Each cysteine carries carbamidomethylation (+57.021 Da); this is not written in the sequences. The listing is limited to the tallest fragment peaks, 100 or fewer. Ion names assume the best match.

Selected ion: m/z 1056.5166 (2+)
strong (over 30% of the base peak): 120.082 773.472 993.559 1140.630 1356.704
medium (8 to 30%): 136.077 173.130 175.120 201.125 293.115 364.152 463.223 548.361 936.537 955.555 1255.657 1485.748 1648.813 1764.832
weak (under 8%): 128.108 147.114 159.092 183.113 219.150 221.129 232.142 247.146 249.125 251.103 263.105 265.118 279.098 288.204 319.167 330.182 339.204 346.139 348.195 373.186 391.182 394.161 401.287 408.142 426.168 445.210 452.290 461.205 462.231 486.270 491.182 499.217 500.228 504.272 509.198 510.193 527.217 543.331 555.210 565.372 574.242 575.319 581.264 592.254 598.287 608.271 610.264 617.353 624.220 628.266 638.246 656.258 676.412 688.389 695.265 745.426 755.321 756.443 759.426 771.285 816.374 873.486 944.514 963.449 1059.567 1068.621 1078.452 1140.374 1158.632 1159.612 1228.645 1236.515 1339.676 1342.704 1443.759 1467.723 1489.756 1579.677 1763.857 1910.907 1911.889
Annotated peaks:
| m/z | ion |
|---|---|
| 147.114 | y1 |
| 391.182 | y3 |
| 504.272 | y4 |
| 617.353 | y5 |
| 688.389 | y6 |
| 759.426 | y7 |
| 955.555 | y9 |
| 1068.621 | y10 |
| 1228.645 | y11 |
| 1342.704 | y12 |
| 1489.756 | y13 |
| 1764.832 | y15 |
| 247.146 | b2 |
| 348.195 | b3 |
| 463.223 | b4 |
| 330.182 | b3-H2O |
| 445.210 | b4-H2O |
| 1236.515 | b10-H2O |
| 219.150 | a2 |
| 120.082 | imm F |
Sequences that fit:
1. VFTDCFNCLPVAALIDEK (confidence 99%)
Formula: C94H146N22O29S2; Share of listed intensity explained: 17%; Bonds covered: 14 of 17; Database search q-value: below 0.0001; Stretches of unproven order: V1-F2, P10-V11, D16-E17
Probably mixed in: VTFDYETDFGYPGAFLIR (2+), giving y1 175.120, b2 201.125, y2 288.204, y3 401.287, y6 676.412, b6 755.321, y7 773.472, y8 936.537, y9 993.559, y10 1140.630, y11 1255.657, y12 1356.704, y13 1485.748, y14 1648.813, y16 1910.907

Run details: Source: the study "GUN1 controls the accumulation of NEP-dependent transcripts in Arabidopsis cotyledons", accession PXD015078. Sample from Arabidopsis thaliana. Experimental condition: strain: Col-0; genotype: wild type; material: seedlings (cotyledons); treatment: lincomycin; time: 6 days after sowing; extract: soluble protein fraction. Cleaved with trypsin. Source instrument: Q Exactive.